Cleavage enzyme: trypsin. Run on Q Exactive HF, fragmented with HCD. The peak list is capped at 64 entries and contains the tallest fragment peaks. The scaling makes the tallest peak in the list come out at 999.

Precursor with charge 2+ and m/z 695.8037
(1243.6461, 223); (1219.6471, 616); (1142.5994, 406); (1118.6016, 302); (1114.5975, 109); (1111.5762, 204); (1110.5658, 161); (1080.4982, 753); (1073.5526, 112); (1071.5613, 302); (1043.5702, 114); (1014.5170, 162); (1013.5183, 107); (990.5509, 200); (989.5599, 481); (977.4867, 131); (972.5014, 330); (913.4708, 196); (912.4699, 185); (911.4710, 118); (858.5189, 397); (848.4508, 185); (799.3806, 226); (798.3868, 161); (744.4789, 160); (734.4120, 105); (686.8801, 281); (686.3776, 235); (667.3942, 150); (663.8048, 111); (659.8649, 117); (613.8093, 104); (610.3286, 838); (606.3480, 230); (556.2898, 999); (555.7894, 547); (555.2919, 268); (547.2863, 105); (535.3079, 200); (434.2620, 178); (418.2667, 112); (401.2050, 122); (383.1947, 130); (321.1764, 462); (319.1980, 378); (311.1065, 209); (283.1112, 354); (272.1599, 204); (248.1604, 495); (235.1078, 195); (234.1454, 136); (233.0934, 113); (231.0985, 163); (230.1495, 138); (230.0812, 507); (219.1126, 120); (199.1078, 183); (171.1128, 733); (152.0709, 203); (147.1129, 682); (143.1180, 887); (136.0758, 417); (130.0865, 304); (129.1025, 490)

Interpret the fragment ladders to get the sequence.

For the precursor at m/z 695.8037 in charge state 2+, the neutral mass is 1389.593 Da.

From a start of water plus a proton (19.018), the y ions read from the C-terminal end:
y1 147.1129: +128.0951 = K
y2 234.1454: +87.0325 = S
y3 321.1764: +87.0310 = S
y4 434.2620: +113.0856 = L/I
y5 535.3079: +101.0459 = T
y6 606.3480: +71.0401 = A
y7 734.4120: +128.0640 = Q
y8 848.4508: +114.0388 = N
y9 977.4867: +129.0359 = E
y10 1080.4982: +103.0115 = C
From the end of the y ladder to the whole peptide (MH+): 310.10 = a gap consistent with M(+15.99) + Y

The steps fix [310.10 Da]CENQATLSSK, where a mass stands for residues that they leave open. L stands for leucine or isoleucine, which have the same mass.

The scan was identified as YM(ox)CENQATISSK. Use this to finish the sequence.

YM(ox) weighs 310.099, for the gap of 310.10.
The peptide's calculated mass is 1389.590 Da.

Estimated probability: 0.99
Identified fragments:
147.1129 y1
234.1454 y2
321.1764 y3
434.2620 y4
535.3079 y5
606.3480 y6
734.4120 y7
848.4508 y8
977.4867 y9
1080.4982 y10
311.1065 b2
129.1025 y1-H2O
130.0865 y1-NH3
283.1112 a2
663.8048 precursor-CH4SO^2
136.0758 immonium Y